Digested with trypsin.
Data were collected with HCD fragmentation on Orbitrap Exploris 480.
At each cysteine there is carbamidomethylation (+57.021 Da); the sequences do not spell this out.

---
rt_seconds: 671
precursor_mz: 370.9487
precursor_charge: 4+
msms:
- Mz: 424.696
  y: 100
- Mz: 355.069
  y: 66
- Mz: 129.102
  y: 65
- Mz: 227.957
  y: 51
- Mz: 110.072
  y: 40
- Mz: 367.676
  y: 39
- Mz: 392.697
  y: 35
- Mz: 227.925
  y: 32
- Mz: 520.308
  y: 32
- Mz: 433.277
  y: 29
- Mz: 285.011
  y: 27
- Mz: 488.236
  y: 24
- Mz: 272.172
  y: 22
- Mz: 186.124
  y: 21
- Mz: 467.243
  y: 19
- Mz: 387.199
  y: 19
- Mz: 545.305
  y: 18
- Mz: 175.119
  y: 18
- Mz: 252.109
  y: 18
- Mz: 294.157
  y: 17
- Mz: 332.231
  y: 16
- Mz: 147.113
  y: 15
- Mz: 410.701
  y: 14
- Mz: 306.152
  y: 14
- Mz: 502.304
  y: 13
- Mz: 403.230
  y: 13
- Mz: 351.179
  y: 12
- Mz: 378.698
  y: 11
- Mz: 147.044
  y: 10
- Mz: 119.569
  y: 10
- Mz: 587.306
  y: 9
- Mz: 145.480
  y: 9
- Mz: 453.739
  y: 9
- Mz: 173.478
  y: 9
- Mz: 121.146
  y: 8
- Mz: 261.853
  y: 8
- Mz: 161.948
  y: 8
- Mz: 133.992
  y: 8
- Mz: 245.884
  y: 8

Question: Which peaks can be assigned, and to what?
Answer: 147.113 [y1 +K], 332.231 [y3 +GK], 433.277 [y4 +T], 520.308 [y5 +S], 252.109 [b2 +HN], 351.179 [b3 +V], 488.236 [b4 +H], 587.306 [b5 +V], 294.157 [b5^2], 367.676 [b6^2 +M(ox)], 424.696 [b7^2 +N], 129.102 [y1-H2O], 502.304 [y5-H2O], 186.124 [internal-GK], 110.072 [immonium H]

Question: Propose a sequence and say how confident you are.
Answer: HNVHVM(ox)NISTGKK
ID confidence: almost certain, 99%
Close rivals: none close

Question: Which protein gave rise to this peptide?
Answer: WD repeat-containing protein 13 (Wdr13, Q91V09, Mus musculus), residues 283 to 295 (not unique: other genes encoding it, 1).

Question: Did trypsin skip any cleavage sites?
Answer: Missed cleavage count: 1; located after K12.

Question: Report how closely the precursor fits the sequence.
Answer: By calculation the m/z is 370.9477, which means an error of +2.7 ppm.